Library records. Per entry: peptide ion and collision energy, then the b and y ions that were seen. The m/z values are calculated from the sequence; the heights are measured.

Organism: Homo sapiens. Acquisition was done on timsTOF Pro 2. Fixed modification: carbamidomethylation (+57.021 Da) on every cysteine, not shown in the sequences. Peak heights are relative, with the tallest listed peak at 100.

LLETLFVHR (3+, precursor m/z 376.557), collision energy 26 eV
312.178/63 [y2]
411.246/78 [y3]
451.248/89 [y7²⁺]
558.315/100 [y4]
671.399/84 [y5]
772.446/74 [y6]
901.489/79 [y7]

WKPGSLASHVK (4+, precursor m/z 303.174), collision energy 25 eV
246.181/31 [y2]
371.216/38 [y7²⁺]
383.240/29 [y3]
470.272/100 [y4]
541.309/74 [y5]
654.393/31 [y6]
741.425/22 [y7]
798.447/62 [y8]

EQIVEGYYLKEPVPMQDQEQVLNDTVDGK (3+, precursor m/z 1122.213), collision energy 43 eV
470.261/93 [b4]
519.277/100 [y5]
599.304/49 [b5]
634.304/69 [y6]
656.325/96 [b6]
676.840/85 [b11²⁺]
748.347/78 [y7]
774.901/75 [b13²⁺]
794.876/99 [y14²⁺]
861.431/53 [y8]
908.923/85 [y16²⁺]
960.500/52 [y9]
982.452/22 [b8]
1006.983/59 [y18²⁺]
1071.505/69 [y19²⁺]
1074.520/64 [b18²⁺]
1095.536/71 [b9]
1217.601/9 [y11]
1273.626/75 [y22²⁺]
1309.146/87 [b22²⁺]
1352.673/59 [b11]
1449.726/58 [b12]
1460.686/65 [y13]
1548.794/11 [b13]
1554.266/68 [y27²⁺]

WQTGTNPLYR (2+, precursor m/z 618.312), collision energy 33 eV
315.145/41 [b2]
416.193/59 [b3]
548.319/6 [y4]
763.410/50 [y6]
820.431/63 [y7]
921.479/100 [y8]
1049.537/24 [y9]

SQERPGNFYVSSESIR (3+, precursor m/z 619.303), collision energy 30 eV
345.140/31 [b3]
458.717/52 [b8²⁺]
504.278/33 [y4]
540.249/33 [b9²⁺]
591.310/19 [y5]
601.296/50 [y10²⁺]
633.299/35 [b11²⁺]
678.333/73 [y12²⁺]
678.342/100 [y6]
769.359/62 [b7]
777.410/32 [y7]
820.905/37 [y14²⁺]
916.427/36 [b8]
940.473/38 [y8]
1079.490/24 [b9]

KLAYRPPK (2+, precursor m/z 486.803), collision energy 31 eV
341.218/31 [y3]
497.319/20 [y4]
632.388/24 [b5]
660.383/35 [y5]
731.420/100 [y6]
844.504/26 [y7]

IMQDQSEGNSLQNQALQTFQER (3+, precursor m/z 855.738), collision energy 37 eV
304.162/100 [y2]
373.190/77 [b3]
432.220/37 [y3]
461.243/81 [y7²⁺]
579.289/48 [y4]
616.276/66 [b5]
680.336/70 [y5]
703.308/50 [b6]
808.395/51 [y6]
832.351/34 [b7]
921.479/61 [y7]
931.953/83 [y16²⁺]
975.469/7 [y17²⁺]
992.516/57 [y8]
1161.041/44 [y20²⁺]
1203.531/29 [b11]
1226.562/41 [y21²⁺]
1234.617/45 [y10]

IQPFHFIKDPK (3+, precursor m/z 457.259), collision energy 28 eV
244.166/98 [y2]
339.203/82 [b3]
359.193/42 [y3]
442.245/77 [b7²⁺]
486.271/62 [b4]
564.814/95 [y9²⁺]
600.372/76 [y5]
623.330/82 [b5]
747.440/100 [y6]
770.398/37 [b6]
884.499/34 [y7]

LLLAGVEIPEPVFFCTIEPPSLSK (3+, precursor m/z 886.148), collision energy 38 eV
340.259/47 [b3]
411.297/32 [b4]
468.318/46 [b5]
531.314/45 [y5]
566.289/36 [y10²⁺]
567.386/37 [b6]
628.366/89 [y6]
639.824/40 [y11²⁺]
696.429/57 [b7]
757.409/28 [y7]
809.513/100 [b8]
811.418/45 [y14²⁺]
870.493/56 [y8]
906.566/52 [b9]
924.466/45 [y16²⁺]
971.541/37 [y9]
981.008/27 [y17²⁺]
1035.609/24 [b10]
1131.571/13 [y10]
1231.730/27 [b12]
1278.640/17 [y11]
1425.708/18 [y12]

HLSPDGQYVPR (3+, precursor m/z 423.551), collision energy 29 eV
251.150/14 [b2]
272.172/6 [y2]
338.182/36 [b3]
371.240/36 [y3]
435.235/12 [b4]
534.303/100 [y4]
550.262/19 [b5]
607.283/16 [b6]
662.362/13 [y5]
719.383/13 [y6]
735.342/13 [b7]
834.410/15 [y7]
898.405/3 [b8]

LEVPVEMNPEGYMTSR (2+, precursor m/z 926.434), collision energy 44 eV
243.134/100 [b2]
439.255/82 [b4]
667.366/77 [b6]
714.324/77 [y6]
940.419/92 [y8]
1054.462/77 [y9]
1138.545/51 [b10]
1185.503/75 [y10]
1314.545/82 [y11]
1510.667/77 [y13]
1677.750/30 [b15]

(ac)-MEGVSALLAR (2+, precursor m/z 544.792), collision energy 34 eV
246.156/8 [y2]
303.101/9 [b2]
359.240/3 [y3]
360.122/10 [b3]
472.324/23 [y4]
543.361/21 [y5]
546.223/7 [b5]
617.260/8 [b6]
630.393/100 [y6]
729.462/12 [y7]
786.483/20 [y8]
915.526/13 [y9]